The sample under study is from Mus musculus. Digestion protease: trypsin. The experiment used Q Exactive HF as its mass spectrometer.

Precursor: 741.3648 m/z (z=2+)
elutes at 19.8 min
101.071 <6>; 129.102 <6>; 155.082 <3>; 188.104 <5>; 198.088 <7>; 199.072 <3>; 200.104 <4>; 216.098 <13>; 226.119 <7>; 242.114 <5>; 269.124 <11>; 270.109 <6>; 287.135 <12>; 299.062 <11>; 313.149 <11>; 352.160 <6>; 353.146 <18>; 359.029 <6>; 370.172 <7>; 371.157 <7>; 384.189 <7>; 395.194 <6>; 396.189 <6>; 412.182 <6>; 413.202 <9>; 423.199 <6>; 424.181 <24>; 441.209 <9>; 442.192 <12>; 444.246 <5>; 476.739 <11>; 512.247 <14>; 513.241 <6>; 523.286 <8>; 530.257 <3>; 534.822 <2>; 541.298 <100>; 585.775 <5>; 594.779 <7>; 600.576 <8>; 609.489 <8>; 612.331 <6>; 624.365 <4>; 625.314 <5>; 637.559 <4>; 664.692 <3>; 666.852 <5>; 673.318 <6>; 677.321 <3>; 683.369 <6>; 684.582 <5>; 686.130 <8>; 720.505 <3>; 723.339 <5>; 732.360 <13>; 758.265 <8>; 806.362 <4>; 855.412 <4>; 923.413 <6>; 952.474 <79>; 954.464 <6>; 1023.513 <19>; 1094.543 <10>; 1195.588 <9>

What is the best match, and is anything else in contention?
QSATAAPGDAAPPAEK (confidence 99%)

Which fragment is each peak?
a1 101.071; y1-H2O 129.102; int PG 155.082; a2 188.104; b2-H2O 198.088; b2-NH3 199.072; b2 216.098; int APG 226.119; b3-H2O 269.124; b3-NH3 270.109; b3 287.135; b4-H2O 370.172; b4-NH3 371.157; int PPAE 395.194; int PGDAA 412.182; b5-H2O 441.209; b5-NH3 442.192; y4 444.246; y10(2+) 476.739; b6-H2O 512.247; y5-H2O 523.286; b6 530.257; y5 541.298; y6 612.331; y14-NH3(2+) 625.314; y7 683.369; p-H2O(2+) 732.360; y9 855.412; b11-H2O 923.413; y10 952.474; y11 1023.513; y12 1094.543; y13 1195.588

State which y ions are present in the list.
y4, y5, y6, y7, y9, y10, y11, y12 and y13.